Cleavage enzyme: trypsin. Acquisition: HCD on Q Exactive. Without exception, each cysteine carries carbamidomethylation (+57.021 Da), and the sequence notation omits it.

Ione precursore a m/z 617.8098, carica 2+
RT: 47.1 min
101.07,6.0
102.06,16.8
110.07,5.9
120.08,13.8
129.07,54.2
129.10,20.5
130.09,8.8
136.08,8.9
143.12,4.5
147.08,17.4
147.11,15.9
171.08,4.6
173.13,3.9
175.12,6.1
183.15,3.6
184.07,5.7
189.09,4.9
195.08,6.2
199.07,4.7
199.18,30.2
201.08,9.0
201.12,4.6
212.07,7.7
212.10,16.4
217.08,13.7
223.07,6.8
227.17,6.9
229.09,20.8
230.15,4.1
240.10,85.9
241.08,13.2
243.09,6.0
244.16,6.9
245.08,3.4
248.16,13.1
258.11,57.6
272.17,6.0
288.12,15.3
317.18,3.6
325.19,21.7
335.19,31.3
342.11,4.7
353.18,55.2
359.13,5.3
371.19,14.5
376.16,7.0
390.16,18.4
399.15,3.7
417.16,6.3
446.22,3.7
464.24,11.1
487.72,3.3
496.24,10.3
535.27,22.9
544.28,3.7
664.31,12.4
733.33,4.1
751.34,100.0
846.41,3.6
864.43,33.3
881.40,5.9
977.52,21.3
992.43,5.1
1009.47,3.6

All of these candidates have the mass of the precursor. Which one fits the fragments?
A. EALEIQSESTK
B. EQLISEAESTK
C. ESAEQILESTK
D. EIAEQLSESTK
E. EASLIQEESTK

Answer: B, EQLISEAESTK. How many b and y ions does each candidate match? 5 for A, 11 for B, 7 for C, 4 for D and 6 for E.

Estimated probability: 99%
Ions assigned:
101.07	imm. Q
102.06	a1
129.10	y1-H2O
130.09	y1-NH3
147.11	y1
171.08	internal ST-H2O
173.13	internal IS-CO
189.09	internal ST
199.07	internal SE-H2O
199.18	internal LI-CO
201.08	internal EA
201.12	internal IS
217.08	internal SE
227.17	internal LI
230.15	y2-H2O
240.10	b2-H2O
241.08	b2-NH3
248.16	y2
258.11	b2
288.12	internal SEA
317.18	y3-H2O
335.19	y3
353.18	b3-H2O
371.19	b3
417.16	internal SEAE
446.22	y4-H2O
464.24	y4
535.27	y5
664.31	y6
733.33	y7-H2O
751.34	y7
846.41	y8-H2O
864.43	y8
977.52	y9